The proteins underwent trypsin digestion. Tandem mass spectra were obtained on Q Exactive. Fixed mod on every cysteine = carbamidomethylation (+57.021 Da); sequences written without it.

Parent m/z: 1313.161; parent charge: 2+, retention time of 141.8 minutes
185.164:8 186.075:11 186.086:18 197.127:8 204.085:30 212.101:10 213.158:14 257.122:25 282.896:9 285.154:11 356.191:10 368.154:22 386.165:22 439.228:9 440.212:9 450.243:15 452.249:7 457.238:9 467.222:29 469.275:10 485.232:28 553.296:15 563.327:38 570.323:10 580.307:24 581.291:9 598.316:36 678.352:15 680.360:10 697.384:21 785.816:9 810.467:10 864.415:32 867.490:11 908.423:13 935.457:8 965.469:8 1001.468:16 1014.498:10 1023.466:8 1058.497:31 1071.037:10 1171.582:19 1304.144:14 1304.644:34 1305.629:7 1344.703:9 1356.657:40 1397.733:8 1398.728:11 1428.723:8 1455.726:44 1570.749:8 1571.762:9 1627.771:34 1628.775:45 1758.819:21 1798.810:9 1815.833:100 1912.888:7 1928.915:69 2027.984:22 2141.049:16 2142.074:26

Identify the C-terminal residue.
Arginine (R)

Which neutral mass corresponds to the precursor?
The m/z less the proton mass (1.00728), all multiplied by 2, is 2624.307 Da.

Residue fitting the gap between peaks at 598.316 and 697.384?
The two peaks differ by 99.068; this matches valine (V), residue mass 99.068.

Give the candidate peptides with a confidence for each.
EAGQVLVLGMGDVGQLGHGEDIFQR
Confidence: 99%

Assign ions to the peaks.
{"185.164": "VL-CO internal", "186.086": "GQ internal", "213.158": "VL internal", "257.122": "AGQ internal", "285.154": "GQV internal", "356.191": "AGQV internal", "368.154": "b4-H2O", "386.165": "b4", "450.243": "y3", "457.238": "a5", "467.222": "b5-H2O", "485.232": "b5", "563.327": "y4", "570.323": "a6", "580.307": "b6-H2O", "581.291": "b6-NH3", "598.316": "b6", "678.352": "y5", "680.360": "b7-NH3", "697.384": "b7", "810.467": "b8", "864.415": "y7", "867.490": "b9", "908.423": "y17²⁺", "965.469": "b20-H2O²⁺", "1001.468": "y8", "1014.498": "y19²⁺", "1058.497": "y9", "1071.037": "y20²⁺", "1171.582": "y10", "1304.144": "precursor-H2O²⁺", "1304.644": "precursor-NH3²⁺", "1356.657": "y12", "1455.726": "y13", "1570.749": "y14", "1571.762": "y14 iso1", "1627.771": "y15", "1628.775": "y15 iso1", "1758.819": "y16", "1798.810": "y17-NH3", "1815.833": "y17", "1928.915": "y18", "2027.984": "y19", "2141.049": "y20"}

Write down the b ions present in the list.
b4, b5, b6, b7, b8 and b9.